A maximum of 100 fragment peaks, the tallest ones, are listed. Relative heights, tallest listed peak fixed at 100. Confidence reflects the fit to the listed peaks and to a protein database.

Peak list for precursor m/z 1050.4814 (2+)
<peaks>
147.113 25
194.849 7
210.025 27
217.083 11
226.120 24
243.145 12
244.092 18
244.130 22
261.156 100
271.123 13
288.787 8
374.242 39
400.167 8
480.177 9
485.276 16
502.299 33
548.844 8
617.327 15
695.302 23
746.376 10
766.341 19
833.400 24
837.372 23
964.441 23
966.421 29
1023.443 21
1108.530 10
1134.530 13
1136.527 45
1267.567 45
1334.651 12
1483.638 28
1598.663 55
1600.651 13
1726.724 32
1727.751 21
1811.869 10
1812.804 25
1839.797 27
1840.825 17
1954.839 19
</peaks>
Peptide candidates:
1. MREFMAAEGIMSEDQLNK (confidence 99%)
Mods: none
Precursor error: -0.2 ppm
Matched intensity: 81%
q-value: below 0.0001
Order taken from the database: M1-R2, E3-M5
Fragment annotation: y2 at 261.156, b14 at 1598.663, b10 at 1136.527, b11 at 1267.567, y3 at 374.242, y4 at 502.299, b15 at 1726.724, b8 at 966.421, b13 at 1483.638, b16 at 1839.797, y1 at 147.113, y16 at 1812.804, y7 at 833.400, y8 at 964.441, b7 at 837.372, b5 at 695.302, y2-NH3 at 244.130, b9 at 1023.443, b6 at 766.341, int DQ at 244.092, y4-NH3 at 485.276, y5 at 617.327, y10 at 1134.530, b2-NH3 at 271.123, y2-H2O at 243.145, int SE at 217.083, a10 at 1108.530, y6 at 746.376, b3-NH3 at 400.167

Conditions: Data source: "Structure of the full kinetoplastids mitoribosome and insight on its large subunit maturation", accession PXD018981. Organisms in this study: Leishmania tarentolae and Trypanosoma cruzi cruzi. Digestion: trypsin. MS instrument: Q Exactive.